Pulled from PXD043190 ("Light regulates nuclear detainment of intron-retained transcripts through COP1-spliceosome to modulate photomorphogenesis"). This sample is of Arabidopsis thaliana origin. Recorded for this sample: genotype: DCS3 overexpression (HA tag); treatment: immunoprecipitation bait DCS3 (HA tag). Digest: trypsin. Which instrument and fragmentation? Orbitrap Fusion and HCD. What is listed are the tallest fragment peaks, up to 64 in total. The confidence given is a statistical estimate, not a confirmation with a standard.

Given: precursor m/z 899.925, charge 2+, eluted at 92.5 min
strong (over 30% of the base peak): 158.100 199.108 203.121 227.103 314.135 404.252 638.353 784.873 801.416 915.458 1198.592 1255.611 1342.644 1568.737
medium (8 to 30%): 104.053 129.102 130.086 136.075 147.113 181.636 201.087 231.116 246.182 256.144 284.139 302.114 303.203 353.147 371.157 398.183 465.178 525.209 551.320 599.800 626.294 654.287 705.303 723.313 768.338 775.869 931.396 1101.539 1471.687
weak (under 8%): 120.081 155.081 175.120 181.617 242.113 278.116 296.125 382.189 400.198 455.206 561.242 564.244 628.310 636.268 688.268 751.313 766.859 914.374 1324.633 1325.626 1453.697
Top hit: MVPESGPWNYSFTGVK
Probability correct: 0.99
Modifications: none
Explained intensity: 85%
Cleavages seen: 14 of 15
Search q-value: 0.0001
Measured neutral mass: 1797.835 Da
Specificity: one end was not made by the enzyme
Order taken from the database: M1-V2
Matched peaks: y1 +K 147.113, y2 +V 246.182, y3 +G 303.203, y4 +T 404.252, y5 +F 551.320, y6 +S 638.353, y7 +Y 801.416, y8 +N 915.458, y9 +W 1101.539, y10 +P 1198.592, y10 2+ 599.800, y11 +G 1255.611, y11 2+ 628.310, y12 +S 1342.644, y13 +E 1471.687, y14 +P 1568.737, y14 2+ 784.873, b2 +MV 231.116, y1-H2O 129.102, y1-NH3 130.086, y12-H2O 1324.633, y12-NH3 1325.626, y14-H2O 2+ 775.869, a2 203.121, GP internal 155.081, PE-CO internal 199.108, PE internal 227.103, SGP internal 242.113, PW-CO internal 256.144, NY internal 278.116, PW internal 284.139, PES-H2O internal 296.125, PES internal 314.135, PESG internal 371.157, PWN internal 398.183, GPWN internal 455.206, PWNY internal 561.242, PESGPW internal 654.287, immonium M 104.053, immonium F 120.081, immonium Y 136.075